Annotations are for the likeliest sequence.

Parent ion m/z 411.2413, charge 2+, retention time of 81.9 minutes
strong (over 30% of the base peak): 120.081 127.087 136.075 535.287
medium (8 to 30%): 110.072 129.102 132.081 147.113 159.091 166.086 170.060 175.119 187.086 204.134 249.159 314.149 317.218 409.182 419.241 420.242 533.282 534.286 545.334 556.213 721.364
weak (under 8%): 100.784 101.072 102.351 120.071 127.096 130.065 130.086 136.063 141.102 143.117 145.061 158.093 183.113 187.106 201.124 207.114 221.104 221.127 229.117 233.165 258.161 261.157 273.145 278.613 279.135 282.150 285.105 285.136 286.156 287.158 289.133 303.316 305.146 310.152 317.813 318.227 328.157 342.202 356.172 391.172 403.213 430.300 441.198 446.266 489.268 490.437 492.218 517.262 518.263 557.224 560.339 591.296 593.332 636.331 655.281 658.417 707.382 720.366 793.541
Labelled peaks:
147.11  y(1) +K
204.13  y(2) +G
317.22  y(3) +L
430.30  y(4) +I
545.33  y(5) +D
658.42  y(6) +L
129.10  y(1)-H2O
130.09  y(1)-NH3
187.11  y(2)-NH3
249.16  a(2)
136.08  imm(Y)
Peptide: YLDILGK, 98%
Modified residues: none
Molecular formula: C39H64N8O11
Calculated monoisotopic mass: 820.4695 Da
Bonds covered: 6 of 6
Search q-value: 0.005
Measured neutral mass: 820.468 Da
Order not fixed by the main ion series: none

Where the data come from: Digested with trypsin. The spectra were recorded with HCD fragmentation.